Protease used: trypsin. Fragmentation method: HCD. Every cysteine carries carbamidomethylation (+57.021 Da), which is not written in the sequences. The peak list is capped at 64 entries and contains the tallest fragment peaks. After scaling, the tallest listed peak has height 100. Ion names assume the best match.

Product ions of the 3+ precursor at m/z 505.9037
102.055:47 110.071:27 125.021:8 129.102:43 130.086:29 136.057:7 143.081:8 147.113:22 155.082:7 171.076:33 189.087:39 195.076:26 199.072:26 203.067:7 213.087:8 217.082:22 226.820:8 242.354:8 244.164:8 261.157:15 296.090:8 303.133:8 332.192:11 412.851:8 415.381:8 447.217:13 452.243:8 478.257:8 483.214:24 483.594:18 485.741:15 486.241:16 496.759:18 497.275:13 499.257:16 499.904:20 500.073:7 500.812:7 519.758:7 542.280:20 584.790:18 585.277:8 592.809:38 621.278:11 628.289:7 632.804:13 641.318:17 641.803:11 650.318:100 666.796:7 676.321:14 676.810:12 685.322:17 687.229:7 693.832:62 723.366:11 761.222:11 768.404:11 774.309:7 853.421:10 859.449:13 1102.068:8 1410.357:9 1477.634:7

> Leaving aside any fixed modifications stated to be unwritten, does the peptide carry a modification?
Yes, it is modified: acetylation on the N-terminus.

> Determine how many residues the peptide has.
Peptide length = 13 residues.

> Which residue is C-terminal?
Lysine, K.

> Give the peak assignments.
147.11	y1
261.16	y2
332.19	y3
447.22	y4
485.74	y8++
542.28	y9++
592.81	y10++
650.32	y11++
693.83	y12++
217.08	b2
628.29	b11++
129.10	y1-H2O
130.09	y1-NH3
641.32	y11-H2O++
641.80	y11-NH3++
685.32	y12-NH3++
199.07	b2-H2O
102.06	a1
189.09	a2
499.90	parent-H2O+++
203.07	internal SD
110.07	H immonium
486.24	y8++ isotope

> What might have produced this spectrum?
(ac)-SSDTLTREHDANK (prob. 0.99)

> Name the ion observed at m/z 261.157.
Identity of m/z 261.157: y2 - the last 2 residues (NK), charge 1+.